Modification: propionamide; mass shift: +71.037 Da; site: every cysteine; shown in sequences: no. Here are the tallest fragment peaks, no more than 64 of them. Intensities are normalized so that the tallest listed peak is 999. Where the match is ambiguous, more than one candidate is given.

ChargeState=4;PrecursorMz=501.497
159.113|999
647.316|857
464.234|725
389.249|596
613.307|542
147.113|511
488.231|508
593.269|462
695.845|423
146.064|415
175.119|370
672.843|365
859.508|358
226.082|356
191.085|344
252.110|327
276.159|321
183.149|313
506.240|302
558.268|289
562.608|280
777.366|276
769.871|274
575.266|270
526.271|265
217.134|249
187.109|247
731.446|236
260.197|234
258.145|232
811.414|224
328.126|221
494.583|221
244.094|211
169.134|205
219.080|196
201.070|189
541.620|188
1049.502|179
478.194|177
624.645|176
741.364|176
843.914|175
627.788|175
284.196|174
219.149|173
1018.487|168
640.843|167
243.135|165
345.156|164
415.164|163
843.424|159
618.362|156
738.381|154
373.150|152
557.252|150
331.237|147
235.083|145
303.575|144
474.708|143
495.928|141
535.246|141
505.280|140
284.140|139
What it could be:
- MSVFGHSM[+15.9949]GGHGALICALK 0.99
Formula: C86H139N25O24S3 | Calculated monoisotopic mass: 2001.9587 Da | Backbone bonds with an ion: 13 of 18 | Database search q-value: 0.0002 | From protein: S-formylglutathione hydrolase (ESD, Q08E20) | Organism: Bos taurus | Observed mass: 2001.959 Da
Marked peaks:
159.113|999 = n/a
647.316|857 = n/a
464.234|725 = n/a
389.249|596 = n/a
613.307|542 = n/a
147.113|511 = y1
488.231|508 = n/a
593.269|462 = n/a
695.845|423 = n/a
146.064|415 = n/a
175.119|370 = n/a
672.843|365 = y13^2+
859.508|358 = y8
226.082|356 = n/a
191.085|344 = a2
252.110|327 = GGH internal
276.159|321 = n/a
183.149|313 = n/a
506.240|302 = n/a
558.268|289 = n/a
562.608|280 = y16^3+
777.366|276 = n/a
769.871|274 = y15^2+
575.266|270 = n/a
526.271|265 = n/a
217.134|249 = n/a
187.109|247 = n/a
731.446|236 = y6
260.197|234 = y2
258.145|232 = n/a
811.414|224 = y16-CH4SO^2+
328.126|221 = n/a
494.583|221 = y14^3+
244.094|211 = n/a
169.134|205 = n/a
219.080|196 = b2
201.070|189 = b2-H2O
541.620|188 = n/a
1049.502|179 = n/a
478.194|177 = n/a
624.645|176 = y18^3+
741.364|176 = y14^2+
843.914|175 = n/a
627.788|175 = n/a
284.196|174 = n/a
219.149|173 = n/a
1018.487|168 = n/a
640.843|167 = y13-CH4SO^2+
243.135|165 = n/a
345.156|164 = n/a
415.164|163 = n/a
843.424|159 = y16^2+
618.362|156 = y5
738.381|154 = n/a
373.150|152 = n/a
557.252|150 = n/a
331.237|147 = y3
235.083|145 = n/a
303.575|144 = n/a
474.708|143 = n/a
495.928|141 = n/a
535.246|141 = n/a
505.280|140 = y4
284.140|139 = n/a

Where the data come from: Organism: Bos taurus. Recorded for this sample: strain: German Holstein; material: kidney cortex and medulla; medium: total mixed ration, 15% crude protein. The peptides result from digestion with trypsin. Spectrometer: Q Exactive HF.